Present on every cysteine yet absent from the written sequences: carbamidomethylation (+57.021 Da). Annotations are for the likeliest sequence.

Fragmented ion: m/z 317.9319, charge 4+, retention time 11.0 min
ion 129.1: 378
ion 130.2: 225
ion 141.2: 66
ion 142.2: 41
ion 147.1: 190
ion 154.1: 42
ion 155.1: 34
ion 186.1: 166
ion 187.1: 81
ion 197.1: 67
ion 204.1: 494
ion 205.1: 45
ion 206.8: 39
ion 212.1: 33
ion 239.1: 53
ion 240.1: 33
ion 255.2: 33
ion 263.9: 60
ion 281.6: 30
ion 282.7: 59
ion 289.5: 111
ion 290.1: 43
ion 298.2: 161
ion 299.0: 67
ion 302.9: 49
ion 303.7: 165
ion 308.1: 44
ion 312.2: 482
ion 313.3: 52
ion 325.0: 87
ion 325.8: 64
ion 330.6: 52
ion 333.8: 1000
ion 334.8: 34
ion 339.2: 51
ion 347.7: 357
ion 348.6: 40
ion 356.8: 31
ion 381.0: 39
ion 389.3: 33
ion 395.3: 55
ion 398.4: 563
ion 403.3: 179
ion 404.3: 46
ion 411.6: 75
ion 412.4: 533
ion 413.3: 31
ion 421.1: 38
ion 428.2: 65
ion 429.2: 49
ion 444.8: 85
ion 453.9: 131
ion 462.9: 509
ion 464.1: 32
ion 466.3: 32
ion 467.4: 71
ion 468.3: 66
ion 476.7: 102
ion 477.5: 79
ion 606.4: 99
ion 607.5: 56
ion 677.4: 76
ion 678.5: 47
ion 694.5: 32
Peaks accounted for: y1 = 147.1, y2-H2O = 186.1, y2 = 204.1, b5^2 = 312.2, b6^2 = 347.7, b7-H2O^2 = 403.3, b7^2 or b3 = 412.4, b8^2 = 476.7
Call: VRRPNAEELGK
Probability correct: 99%
Alternatives: none
Mods: none
Formula: C53H93N19O17
Precursor error: -0.9 ppm
Backbone bonds with an ion: 5 of 10
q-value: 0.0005
Observed mass: 1267.698 Da
Order not fixed by the main ion series: V1-N5

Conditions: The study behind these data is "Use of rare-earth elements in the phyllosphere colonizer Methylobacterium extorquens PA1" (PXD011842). The sample under study is from Methylorubrum extorquens PA1. Experimental condition: strain: PA1; material: bacterial cells; setting: in planta (Arabidopsis thaliana phyllosphere). The protease used was trypsin. The peptide ions were fragmented by HCD; the mass spectrometer was Orbitrap Fusion. Low-resolution MS/MS; allow 0.5 m/z on fragment masses.